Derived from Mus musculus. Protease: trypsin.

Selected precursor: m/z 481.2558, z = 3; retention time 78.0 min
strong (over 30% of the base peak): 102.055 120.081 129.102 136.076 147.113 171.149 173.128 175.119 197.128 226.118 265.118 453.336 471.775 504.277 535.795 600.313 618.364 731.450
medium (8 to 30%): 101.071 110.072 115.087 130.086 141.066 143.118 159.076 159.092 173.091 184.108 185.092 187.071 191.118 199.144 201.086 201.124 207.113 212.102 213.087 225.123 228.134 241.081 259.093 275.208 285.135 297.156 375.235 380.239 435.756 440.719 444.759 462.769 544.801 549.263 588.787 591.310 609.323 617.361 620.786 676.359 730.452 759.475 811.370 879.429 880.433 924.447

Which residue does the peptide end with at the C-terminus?
That is lysine (K).

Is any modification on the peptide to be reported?
Yes; cyclisation to pyroglutamate on the N-terminus.

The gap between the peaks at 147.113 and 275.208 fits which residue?
Between the peaks lies a gap of 128.095, matching lysine (K), for which the residue mass is 128.095.

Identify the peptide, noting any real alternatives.
[Gln->pyro-Glu]-QLEEAENELKKK [0.99]

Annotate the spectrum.
101.071 immonium Q
102.055 immonium E
129.102 y1-H2O
130.086 y1-NH3
147.113 y1
197.128 a2
207.113 b2-H2O
225.123 b2
275.208 y2
380.239 y6^2
435.756 y7-H2O^2
444.759 y7^2
535.795 y9-H2O^2
544.801 y9^2
600.313 y10-H2O^2
609.323 y10^2
759.475 y6